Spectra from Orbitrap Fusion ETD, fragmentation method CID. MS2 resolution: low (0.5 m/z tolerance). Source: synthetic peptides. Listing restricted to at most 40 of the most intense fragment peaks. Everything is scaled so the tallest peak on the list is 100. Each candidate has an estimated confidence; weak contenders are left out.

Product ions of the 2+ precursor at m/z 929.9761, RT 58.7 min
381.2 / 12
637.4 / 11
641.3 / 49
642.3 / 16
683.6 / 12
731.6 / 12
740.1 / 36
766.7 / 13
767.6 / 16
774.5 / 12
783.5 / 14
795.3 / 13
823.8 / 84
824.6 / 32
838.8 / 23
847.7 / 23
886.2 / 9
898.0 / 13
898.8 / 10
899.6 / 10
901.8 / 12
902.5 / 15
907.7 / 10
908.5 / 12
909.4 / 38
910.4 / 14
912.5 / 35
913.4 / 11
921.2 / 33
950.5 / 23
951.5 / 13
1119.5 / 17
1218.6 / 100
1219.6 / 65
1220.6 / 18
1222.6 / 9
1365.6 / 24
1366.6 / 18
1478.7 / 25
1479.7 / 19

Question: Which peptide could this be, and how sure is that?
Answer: HSNLGQGTNPLVFLSQF, 99%

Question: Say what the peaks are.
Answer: 381.2 = y3+, 637.4 = b6+, 641.3 = y5+, 642.3 = y5+ 13C, 740.1 = b14++, 783.5 = b15++, 795.3 = b8+, 909.4 = b9+, 910.4 = b9+ 13C, 921.2 = precursor-H2O++, 950.5 = y8+, 951.5 = y8+ 13C, 1119.5 = b11+, 1218.6 = b12+, 1219.6 = b12+ 13C, 1222.6 = y11+, 1365.6 = b13+, 1366.6 = b13+ 13C, 1478.7 = b14+, 1479.7 = b14+ 13C

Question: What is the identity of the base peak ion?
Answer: m/z 1218.6: b12+, the first 12 residues (HSNLGQGTNPLV), charge 1+.

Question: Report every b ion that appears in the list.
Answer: b6, b8, b9, b11, b12, b13, b14 and b15.

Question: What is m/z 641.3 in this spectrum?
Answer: The ion observed at m/z 641.3 is y5+. It represents the last 5 residues (FLSQF), charge 1+.